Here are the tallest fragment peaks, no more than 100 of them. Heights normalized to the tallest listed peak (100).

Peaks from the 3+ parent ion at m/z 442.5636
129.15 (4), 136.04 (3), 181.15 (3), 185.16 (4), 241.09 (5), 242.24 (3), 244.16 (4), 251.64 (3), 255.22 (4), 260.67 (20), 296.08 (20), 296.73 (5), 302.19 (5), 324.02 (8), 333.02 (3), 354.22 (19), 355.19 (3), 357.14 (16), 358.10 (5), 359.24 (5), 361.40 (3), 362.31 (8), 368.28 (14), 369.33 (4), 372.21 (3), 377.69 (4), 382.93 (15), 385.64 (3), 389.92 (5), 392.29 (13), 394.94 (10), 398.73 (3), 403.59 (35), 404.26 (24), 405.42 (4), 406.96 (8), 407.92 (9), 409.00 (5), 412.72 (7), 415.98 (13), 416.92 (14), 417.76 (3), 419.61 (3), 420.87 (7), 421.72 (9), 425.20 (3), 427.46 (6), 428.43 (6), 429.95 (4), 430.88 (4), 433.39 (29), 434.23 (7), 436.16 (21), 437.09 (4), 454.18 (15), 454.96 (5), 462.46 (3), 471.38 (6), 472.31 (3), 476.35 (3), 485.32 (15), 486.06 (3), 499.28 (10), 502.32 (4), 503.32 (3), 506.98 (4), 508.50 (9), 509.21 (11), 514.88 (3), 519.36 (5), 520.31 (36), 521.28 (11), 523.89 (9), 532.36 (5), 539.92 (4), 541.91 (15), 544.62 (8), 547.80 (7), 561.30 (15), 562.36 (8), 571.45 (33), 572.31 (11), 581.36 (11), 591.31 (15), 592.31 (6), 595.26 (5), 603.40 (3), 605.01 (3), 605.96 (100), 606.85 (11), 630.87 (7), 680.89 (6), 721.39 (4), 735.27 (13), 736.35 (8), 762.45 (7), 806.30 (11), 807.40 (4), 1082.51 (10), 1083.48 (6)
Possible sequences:
* KQEEGYAYIKP: 0.99
PTMs: none | Share of listed intensity explained: 39% | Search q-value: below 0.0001 | Order taken from the database: K1-G5
Fragment annotation:
b10++: 605.96
y4: 520.31
b7++: 403.59
y4++: 260.67
y5++: 296.08
y3: 357.14
y5: 591.31
b8++: 485.32
b9++: 541.91
b6++: 368.28
b6: 735.27
y4 iso1: 521.28
b7: 806.30
b9: 1082.51
b6 iso1: 736.35
b9 iso1: 1083.48
y5 iso1: 592.31
y2: 244.16
b7 iso1: 807.40
y6++: 377.69
Y immonium: 136.04

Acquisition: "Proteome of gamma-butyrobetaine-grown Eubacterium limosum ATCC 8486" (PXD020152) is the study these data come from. The sample was sourced from Eubacterium limosum. Sample conditions: strain: ATCC 8486; genome: CP019962.1; material: cells; treatment: gamma-butyrobetaine as growth substrate; dose: 50 mM; medium: defined anaerobic low salt medium. Proteolysis: trypsin. Instrument = Orbitrap Fusion. The fragment scans are low resolution (about ±0.5 m/z).